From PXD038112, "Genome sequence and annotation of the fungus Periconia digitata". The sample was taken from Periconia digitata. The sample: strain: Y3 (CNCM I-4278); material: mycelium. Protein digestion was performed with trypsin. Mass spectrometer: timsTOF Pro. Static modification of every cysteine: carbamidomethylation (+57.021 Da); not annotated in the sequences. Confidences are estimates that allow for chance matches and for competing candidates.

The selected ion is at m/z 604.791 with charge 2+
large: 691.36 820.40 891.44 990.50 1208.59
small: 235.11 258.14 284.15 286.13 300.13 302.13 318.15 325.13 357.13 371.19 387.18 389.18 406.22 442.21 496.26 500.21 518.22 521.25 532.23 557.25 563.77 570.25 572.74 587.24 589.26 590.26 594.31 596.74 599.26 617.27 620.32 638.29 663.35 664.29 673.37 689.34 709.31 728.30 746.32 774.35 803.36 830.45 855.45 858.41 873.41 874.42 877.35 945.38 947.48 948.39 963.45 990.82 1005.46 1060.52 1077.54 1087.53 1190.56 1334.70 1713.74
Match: MSVAEAVDATSK, probability 0.99
Mods: none; Calculated monoisotopic mass: 1207.5755 Da; Protein match: FAD-binding domain-containing protein (PDIGIT_LOCUS2288, A0A9W4XEU3); Precursor neutral mass: 1207.567 Da; Order not shown by the fragments: A9-K12
Fragment matches: 406.22 y4+; 521.25 y5+; 620.32 y6+; 691.36 y7+; 820.40 y8+; 891.44 y9+; 990.50 y10+; 1077.54 y11+; 318.15 b3+; 389.18 b4+; 518.22 b5+; 589.26 b6+; 803.36 b8+; 874.42 y9-NH3+; 1060.52 y11-NH3+; 300.13 b3-H2O+; 500.21 b5-H2O+; 387.18 internal SVAE